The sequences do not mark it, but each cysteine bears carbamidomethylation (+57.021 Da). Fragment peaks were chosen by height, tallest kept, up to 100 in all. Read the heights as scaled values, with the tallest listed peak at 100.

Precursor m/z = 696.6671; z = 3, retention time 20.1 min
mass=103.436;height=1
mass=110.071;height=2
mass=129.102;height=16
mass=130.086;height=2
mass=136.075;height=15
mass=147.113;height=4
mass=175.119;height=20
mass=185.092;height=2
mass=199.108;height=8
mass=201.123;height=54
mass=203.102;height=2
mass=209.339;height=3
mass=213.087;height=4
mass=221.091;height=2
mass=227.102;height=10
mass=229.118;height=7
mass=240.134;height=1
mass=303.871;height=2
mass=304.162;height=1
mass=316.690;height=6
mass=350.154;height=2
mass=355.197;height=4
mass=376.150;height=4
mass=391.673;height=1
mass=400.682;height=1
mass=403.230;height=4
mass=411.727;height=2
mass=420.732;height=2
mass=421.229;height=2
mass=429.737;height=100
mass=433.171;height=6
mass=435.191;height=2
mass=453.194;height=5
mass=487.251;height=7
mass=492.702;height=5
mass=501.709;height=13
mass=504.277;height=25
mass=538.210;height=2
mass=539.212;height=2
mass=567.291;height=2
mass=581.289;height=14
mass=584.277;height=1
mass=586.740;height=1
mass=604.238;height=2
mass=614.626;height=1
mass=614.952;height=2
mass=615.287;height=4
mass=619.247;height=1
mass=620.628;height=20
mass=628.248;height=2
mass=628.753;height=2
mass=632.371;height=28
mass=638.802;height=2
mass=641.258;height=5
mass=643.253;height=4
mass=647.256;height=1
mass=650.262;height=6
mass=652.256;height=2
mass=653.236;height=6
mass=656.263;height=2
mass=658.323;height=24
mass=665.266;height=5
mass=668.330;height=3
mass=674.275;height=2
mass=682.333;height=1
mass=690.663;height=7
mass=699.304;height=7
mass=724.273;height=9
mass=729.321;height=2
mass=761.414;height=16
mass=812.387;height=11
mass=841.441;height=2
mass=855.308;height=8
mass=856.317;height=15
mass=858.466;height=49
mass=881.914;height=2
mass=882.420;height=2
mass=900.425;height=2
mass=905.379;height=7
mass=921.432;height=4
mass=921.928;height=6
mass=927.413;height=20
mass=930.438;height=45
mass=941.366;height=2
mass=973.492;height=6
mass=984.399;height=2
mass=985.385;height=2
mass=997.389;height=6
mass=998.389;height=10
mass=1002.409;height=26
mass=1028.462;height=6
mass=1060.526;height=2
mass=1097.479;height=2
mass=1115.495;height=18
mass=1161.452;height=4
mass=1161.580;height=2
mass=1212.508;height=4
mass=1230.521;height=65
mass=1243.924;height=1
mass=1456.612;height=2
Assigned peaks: 175.119 is y1, 304.162 is y2, 403.230 is y3, 504.277 is y4, 632.371 is y5, 316.690 is y5²⁺, 761.414 is y6, 858.466 is y7, 429.737 is y7²⁺, 973.492 is y8, 487.251 is y8²⁺, 1060.526 is y9, 1161.580 is y10, 581.289 is y10²⁺, 638.802 is y11²⁺, 881.914 is y15²⁺, 930.438 is y16²⁺, 620.628 is y16³⁺, 658.323 is y17³⁺, 229.118 is b2, 812.387 is b7, 927.413 is b8, 1028.462 is b9, 1115.495 is b10, 1230.521 is b11, 1456.612 is b13, 841.441 is y7-NH3, 420.732 is y7-H2O²⁺, 921.432 is y16-H2O²⁺, 921.928 is y16-NH3²⁺, 1097.479 is b10-H2O, 1212.508 is b11-H2O, 201.123 is a2, 690.663 is precursor-H2O³⁺, 185.092 is internal-DP-CO, 199.108 is internal-PE-CO, 213.087 is internal-DP, 227.102 is internal-PE, 355.197 is internal-PEK, 584.277 is internal-PNRTD, 699.304 is internal-PNRTDD, 882.420 is y15²⁺ isotope
Candidate sequences: {"DLPNRTDDTSDPEKTVER": "99%"}
PTMs: none | Elemental formula: C84H138N26O36 | Theoretical neutral mass: 2086.9767 Da | Precursor mass error: +1.3 ppm | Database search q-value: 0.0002 | Taxon: Homo sapiens | Precursor neutral mass: 2086.979 Da | Residues the ladder does not order: N4-D7

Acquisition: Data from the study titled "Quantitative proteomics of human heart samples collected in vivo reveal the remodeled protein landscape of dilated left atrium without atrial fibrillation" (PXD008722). Source organism: Homo sapiens. The enzyme used for digestion was trypsin. Tandem mass spectra were obtained on Q Exactive by means of HCD fragmentation.